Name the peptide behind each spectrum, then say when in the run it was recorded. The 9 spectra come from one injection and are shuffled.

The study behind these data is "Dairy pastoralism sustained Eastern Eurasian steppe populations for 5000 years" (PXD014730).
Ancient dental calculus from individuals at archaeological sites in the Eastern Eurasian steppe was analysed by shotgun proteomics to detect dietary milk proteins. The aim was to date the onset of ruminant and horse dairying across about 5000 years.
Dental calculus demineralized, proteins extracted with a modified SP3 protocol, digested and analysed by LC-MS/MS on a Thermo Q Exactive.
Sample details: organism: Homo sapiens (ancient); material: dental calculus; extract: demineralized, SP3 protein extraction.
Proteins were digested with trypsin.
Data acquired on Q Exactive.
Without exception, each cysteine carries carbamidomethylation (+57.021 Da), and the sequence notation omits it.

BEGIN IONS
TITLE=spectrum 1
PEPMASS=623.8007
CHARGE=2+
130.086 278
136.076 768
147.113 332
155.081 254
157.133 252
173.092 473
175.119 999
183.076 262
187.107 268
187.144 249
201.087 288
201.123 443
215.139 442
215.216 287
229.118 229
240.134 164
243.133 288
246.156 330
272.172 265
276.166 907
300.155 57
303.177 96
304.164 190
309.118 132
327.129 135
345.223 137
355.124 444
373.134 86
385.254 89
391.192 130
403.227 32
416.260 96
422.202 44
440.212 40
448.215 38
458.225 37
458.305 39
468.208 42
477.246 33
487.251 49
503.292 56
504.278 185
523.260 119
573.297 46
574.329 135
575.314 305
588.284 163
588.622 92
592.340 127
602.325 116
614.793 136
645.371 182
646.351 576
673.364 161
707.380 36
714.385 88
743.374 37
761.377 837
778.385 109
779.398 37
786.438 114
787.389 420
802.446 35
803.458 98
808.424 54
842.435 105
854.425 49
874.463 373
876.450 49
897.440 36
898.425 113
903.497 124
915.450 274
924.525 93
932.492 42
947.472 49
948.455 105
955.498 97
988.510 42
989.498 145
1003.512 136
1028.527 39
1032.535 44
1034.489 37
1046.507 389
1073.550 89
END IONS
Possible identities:
  EAGDLDAALDTR, confident, 99%
What each peak is: y1 at 175.119; y2 at 276.166; y3 at 391.192; y4 at 504.278; y5 at 575.314; y6 at 646.351; y7 at 761.377; y8 at 874.463; y10 at 1046.507; b2 at 201.087; b4 at 373.134; y4-NH3 at 487.251; y7-H2O at 743.374; b2-H2O at 183.076; b4-H2O at 355.124; b5-H2O at 468.208; a2 at 173.092; precursor-H2O++ at 614.793; int DL-CO at 201.123; int DL at 229.118; int LDA at 300.155
Eluted at 45.6 min

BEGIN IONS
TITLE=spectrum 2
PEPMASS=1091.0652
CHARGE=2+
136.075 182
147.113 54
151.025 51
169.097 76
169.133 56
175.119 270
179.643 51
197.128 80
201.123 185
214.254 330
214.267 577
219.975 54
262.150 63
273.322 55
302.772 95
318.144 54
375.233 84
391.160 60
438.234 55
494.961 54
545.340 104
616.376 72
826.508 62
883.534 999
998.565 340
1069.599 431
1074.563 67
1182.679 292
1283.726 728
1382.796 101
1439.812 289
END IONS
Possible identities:
  STFGADYGVTLADGPLAGLLSR, confident, 99%
What each peak is: y1 at 175.119; y2 at 262.150; y3 at 375.233; y5 at 545.340; y6 at 616.376; y8 at 826.508; y9 at 883.534; y10 at 998.565; y11 at 1069.599; y12 at 1182.679; y13 at 1283.726; y14 at 1382.796; y15 at 1439.812; b3-H2O at 318.144; int VT at 201.123; int FGAD at 391.160; immonium Y at 136.075
Eluted at 99.5 min

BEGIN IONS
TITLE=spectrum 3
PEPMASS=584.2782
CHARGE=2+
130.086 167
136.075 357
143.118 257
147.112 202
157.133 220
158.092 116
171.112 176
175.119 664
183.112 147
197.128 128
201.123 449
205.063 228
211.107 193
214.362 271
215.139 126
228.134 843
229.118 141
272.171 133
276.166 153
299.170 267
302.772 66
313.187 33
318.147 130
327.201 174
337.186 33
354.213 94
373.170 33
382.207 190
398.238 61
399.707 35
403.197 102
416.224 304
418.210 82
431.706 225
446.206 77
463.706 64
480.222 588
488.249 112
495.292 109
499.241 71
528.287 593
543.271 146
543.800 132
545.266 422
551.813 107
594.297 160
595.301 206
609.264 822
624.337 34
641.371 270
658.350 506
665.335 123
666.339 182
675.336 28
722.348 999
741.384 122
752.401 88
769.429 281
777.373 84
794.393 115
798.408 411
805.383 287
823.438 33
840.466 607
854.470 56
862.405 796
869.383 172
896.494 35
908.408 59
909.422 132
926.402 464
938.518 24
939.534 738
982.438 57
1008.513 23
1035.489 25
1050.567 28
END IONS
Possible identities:
  AGLGM(+15.99)LEGM(+15.99)TR, confident, 99%
What each peak is: y1 at 175.119; y2 at 276.166; y4 at 480.222; y5 at 609.264; y6 at 722.348; y7 at 869.383; y8 at 926.402; y8++ at 463.706; b4 at 299.170; b5 at 446.206; y1-NH3 at 158.092; y4-CH4SO at 416.224; y5-CH4SO at 545.266; y6-CH4SO at 658.350; y7-CH4SO at 805.383; y8-CH4SO at 862.405; y8-CH4SO++ at 431.706; b5-CH4SO at 382.207; b6-CH4SO at 495.292; b7-CH4SO at 624.337; a5 at 418.210; int GLG at 228.134; int LGM(+15.99) at 318.147
Eluted at 38.3 min

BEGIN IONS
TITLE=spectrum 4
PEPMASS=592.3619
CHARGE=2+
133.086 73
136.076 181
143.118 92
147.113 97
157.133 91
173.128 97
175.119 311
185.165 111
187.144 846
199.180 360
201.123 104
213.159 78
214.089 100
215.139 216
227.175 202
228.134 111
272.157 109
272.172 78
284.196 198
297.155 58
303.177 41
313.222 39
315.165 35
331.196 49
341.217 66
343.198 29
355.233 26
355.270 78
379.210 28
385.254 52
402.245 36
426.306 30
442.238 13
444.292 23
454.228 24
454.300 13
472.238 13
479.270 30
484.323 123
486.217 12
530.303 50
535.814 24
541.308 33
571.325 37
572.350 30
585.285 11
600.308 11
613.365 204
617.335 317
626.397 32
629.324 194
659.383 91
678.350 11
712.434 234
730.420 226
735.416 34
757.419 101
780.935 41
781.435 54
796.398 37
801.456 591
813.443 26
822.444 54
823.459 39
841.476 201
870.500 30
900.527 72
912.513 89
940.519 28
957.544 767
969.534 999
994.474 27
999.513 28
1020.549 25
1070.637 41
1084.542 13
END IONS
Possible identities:
  LLGVAISQVQR, confident, 99%
What each peak is: y1 at 175.119; y2 at 303.177; y3 at 402.245; y4 at 530.303; y5 at 617.335; y6 at 730.420; y7 at 801.456; y8 at 900.527; y9 at 957.544; y10 at 1070.637; y10++ at 535.814; b2 at 227.175; b3 at 284.196; b5 at 454.300; y5-NH3 at 600.308; y9-NH3 at 940.519; a2 at 199.180; a5 at 426.306; int GVA at 228.134; int SQV-H2O at 297.155; int SQV at 315.165; int LGVA at 341.217
Eluted at 57.2 min

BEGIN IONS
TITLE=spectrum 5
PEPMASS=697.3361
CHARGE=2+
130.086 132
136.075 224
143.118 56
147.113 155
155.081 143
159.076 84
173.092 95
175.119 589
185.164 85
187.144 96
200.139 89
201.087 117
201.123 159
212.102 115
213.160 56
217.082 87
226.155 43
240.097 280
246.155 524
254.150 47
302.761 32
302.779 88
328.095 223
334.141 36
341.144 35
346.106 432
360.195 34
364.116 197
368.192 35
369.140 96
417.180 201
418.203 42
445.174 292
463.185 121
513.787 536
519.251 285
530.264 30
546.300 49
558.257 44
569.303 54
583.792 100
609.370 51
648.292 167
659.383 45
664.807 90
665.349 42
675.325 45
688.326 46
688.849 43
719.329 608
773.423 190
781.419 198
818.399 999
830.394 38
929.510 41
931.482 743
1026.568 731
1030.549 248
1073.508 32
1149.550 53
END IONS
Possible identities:
  ESM(+15.99)VIVAEGATDR, confident, 99%
What each peak is: y1 at 175.119; y5 at 519.251; y6 at 648.292; y7 at 719.329; y8 at 818.399; y9 at 931.482; y10 at 1030.549; b2 at 217.082; b3 at 364.116; b4 at 463.185; b3-H2O at 346.106; b4-H2O at 445.174; b5-H2O at 558.257; precursor-H2O++ at 688.326; int AT-H2O at 155.081; int AT at 173.092; int VI-CO at 185.164; int AE at 201.087; int VI at 213.160; int SM(+15.99)V at 334.141; int M(+15.99)VI at 360.195
Eluted at 36.2 min

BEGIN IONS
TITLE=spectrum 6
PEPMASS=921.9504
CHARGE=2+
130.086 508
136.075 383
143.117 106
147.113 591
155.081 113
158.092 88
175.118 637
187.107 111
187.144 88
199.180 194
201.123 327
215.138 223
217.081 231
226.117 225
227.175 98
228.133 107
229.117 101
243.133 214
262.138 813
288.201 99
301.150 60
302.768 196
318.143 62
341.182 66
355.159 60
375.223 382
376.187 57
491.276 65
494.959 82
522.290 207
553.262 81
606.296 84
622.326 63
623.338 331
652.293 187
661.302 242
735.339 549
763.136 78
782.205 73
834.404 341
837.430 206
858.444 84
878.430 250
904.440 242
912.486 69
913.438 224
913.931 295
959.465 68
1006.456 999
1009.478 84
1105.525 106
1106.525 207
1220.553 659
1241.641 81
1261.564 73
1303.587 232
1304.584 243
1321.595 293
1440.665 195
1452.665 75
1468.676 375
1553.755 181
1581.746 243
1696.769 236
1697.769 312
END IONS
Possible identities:
  RGATGYEVGDVDTFIDK, confident, 99%
What each peak is: y1 at 147.113; y2 at 262.138; y3 at 375.223; y4 at 522.290; y5 at 623.338; y7 at 837.430; y9 at 1009.478; b6 at 606.296; b7 at 735.339; b8 at 834.404; b10 at 1006.456; b11 at 1105.525; b11++ at 553.262; b12 at 1220.553; b13 at 1321.595; b13++ at 661.302; b14 at 1468.676; b15 at 1581.746; b16 at 1696.769; y1-NH3 at 130.086; y13-NH3 at 1440.665; b13-H2O at 1303.587; b13-NH3 at 1304.584; b13-H2O++ at 652.293; a15 at 1553.755; precursor-NH3++ at 913.438; int EV-CO at 201.123; int DT at 217.081; int EV at 229.117; int FID at 376.187; immonium Y at 136.075; b16 isotope at 1697.769
Eluted at 58.2 min

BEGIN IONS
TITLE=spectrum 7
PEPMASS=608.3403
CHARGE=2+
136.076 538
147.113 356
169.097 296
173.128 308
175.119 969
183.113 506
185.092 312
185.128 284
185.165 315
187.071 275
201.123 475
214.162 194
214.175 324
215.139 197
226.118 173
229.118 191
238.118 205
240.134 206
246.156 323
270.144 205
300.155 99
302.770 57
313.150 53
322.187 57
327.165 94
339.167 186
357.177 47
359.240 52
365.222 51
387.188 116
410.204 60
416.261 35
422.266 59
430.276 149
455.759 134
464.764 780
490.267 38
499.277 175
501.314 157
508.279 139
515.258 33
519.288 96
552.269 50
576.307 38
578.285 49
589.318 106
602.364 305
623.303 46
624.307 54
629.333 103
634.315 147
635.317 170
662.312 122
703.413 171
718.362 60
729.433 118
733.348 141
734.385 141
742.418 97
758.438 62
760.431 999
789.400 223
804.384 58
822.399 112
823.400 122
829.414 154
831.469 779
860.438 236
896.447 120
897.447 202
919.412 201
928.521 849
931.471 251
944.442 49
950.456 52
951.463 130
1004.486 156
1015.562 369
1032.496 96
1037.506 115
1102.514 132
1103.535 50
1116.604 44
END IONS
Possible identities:
  VTSPAGTTAAALR, confident, 99%
What each peak is: y1 at 175.119; y3 at 359.240; y4 at 430.276; y5 at 501.314; y6 at 602.364; y7 at 703.413; y8 at 760.431; y9 at 831.469; y10 at 928.521; y10++ at 464.764; y11 at 1015.562; y11++ at 508.279; y12 at 1116.604; b2 at 201.123; y8-H2O at 742.418; y10-H2O++ at 455.759; y11-H2O++ at 499.277; b2-H2O at 183.113; b3-H2O at 270.144; a2 at 173.128; int PA at 169.097; int SP at 185.092; int AL at 185.128; int PAG at 226.118; int SPAG at 313.150; int PAGT at 327.165; int TSPA at 357.177
Eluted at 37.7 min

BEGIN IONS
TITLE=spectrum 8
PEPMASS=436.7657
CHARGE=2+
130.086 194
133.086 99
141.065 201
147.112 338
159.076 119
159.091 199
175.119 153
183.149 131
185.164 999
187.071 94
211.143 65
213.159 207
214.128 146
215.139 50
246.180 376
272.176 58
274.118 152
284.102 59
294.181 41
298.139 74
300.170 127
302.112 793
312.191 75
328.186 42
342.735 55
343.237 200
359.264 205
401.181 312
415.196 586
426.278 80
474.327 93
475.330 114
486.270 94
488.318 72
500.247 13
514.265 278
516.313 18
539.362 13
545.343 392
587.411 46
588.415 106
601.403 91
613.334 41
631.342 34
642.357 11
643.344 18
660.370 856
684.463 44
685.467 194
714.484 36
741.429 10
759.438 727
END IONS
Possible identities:
  IVDWLVK, confident, 99%
What each peak is: y1 at 147.112; y2 at 246.180; y3 at 359.264; y4 at 545.343; y5 at 660.370; y6 at 759.438; b2 at 213.159; b3 at 328.186; b4 at 514.265; y1-NH3 at 130.086; y5-H2O at 642.357; y5-NH3 at 643.344; y6-H2O at 741.429; a2 at 185.164; a4 at 486.270; int WL-CO at 272.176; int DW-CO at 274.118; int WL at 300.170; int DW at 302.112; int VDW at 401.181; int DWL at 415.196; immonium W at 159.091
Eluted at 64.2 min

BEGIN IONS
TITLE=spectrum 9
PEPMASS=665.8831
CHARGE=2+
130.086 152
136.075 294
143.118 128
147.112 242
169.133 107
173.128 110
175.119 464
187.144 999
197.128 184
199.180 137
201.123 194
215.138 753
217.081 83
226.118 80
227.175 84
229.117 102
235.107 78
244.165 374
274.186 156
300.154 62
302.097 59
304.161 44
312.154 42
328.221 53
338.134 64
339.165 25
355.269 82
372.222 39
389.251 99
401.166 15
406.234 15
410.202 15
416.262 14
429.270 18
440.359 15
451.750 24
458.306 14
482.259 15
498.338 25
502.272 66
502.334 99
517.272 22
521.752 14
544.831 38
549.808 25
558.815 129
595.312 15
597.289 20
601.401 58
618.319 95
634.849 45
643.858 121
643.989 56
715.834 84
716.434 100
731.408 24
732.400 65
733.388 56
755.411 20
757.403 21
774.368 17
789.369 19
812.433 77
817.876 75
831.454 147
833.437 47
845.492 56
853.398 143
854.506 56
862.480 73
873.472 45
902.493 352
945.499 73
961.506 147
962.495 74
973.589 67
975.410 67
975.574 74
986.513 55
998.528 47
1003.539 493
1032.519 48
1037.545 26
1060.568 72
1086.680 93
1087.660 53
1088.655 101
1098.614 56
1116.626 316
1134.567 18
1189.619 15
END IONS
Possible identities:
  TLLTADDVLNKK, confident, 99%
What each peak is: y1 at 147.112; y3 at 389.251; y4 at 502.334; y5 at 601.401; y6 at 716.434; y7 at 831.454; y8 at 902.493; y8++ at 451.750; y9 at 1003.539; y9++ at 502.272; y10 at 1116.626; y10++ at 558.815; b2 at 215.138; b3 at 328.221; b4 at 429.270; y1-NH3 at 130.086; y3-NH3 at 372.222; y9-NH3 at 986.513; y10-H2O at 1098.614; y10-H2O++ at 549.808; b2-H2O at 197.128; a2 at 187.144; int LL-CO at 199.180; int LL at 227.175; int ADD at 302.097; int ADDV at 401.166
Eluted at 51.0 min